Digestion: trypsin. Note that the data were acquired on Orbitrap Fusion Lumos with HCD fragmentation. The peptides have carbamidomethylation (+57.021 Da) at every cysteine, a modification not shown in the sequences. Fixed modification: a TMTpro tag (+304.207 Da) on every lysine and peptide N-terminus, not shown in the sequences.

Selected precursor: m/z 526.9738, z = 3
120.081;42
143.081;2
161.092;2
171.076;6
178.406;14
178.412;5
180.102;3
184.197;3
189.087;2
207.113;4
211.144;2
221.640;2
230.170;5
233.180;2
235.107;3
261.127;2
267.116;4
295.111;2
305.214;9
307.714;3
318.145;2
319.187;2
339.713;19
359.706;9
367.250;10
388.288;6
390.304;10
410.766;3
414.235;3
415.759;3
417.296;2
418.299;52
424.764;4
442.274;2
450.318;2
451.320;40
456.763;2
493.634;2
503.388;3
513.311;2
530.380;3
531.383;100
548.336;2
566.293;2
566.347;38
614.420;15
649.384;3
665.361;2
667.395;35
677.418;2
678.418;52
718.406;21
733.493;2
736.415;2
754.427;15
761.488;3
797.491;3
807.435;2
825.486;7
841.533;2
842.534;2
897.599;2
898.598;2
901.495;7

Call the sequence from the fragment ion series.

Given a precursor m/z of 526.9738 and a charge of 3+, the neutral mass equals 1577.900 Da.

y series, read from the C-terminus, beginning at water plus a proton (19.018):
y1 451.320: +432.302 = K(+304.21)
y2 566.347: +115.027 = D
y3 667.395: +101.048 = T
y4 754.427: +87.032 = S
y5 901.495: +147.068 = F
Difference between MH+ and the last y ion: 677.41 = an unresolved gap

b series from the N-terminal end, starting value H+ (1.007):
b1 418.299: +417.292 = L/I with the terminal +304.21
b2 531.383: +113.084 = L/I
b3 678.418: +147.035 = M(+15.99)
b4 825.486: +147.068 = F

So the match is IIM[+15.9949]FSTDK, and its mass works out to 1577.898 Da. The mass differences alone cannot distinguish L from I.

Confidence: 99%
Marked peaks:
451.32 y1
566.35 y2
667.40 y3
754.43 y4
901.50 y5
418.30 b1
531.38 b2
678.42 b3
825.49 b4
548.34 y2-H2O
649.38 y3-H2O
736.42 y4-H2O
614.42 b3-CH4SO
761.49 b4-CH4SO
390.30 a1
503.39 a2
797.49 a4
161.09 internal ST-CO
171.08 internal ST-H2O
189.09 internal ST
207.11 internal FS-CO
235.11 internal FS
261.13 internal IM[+15.9949]
267.12 internal M[+15.9949]F-CO
295.11 internal M[+15.9949]F
120.08 immonium F
305.21 cleaved tag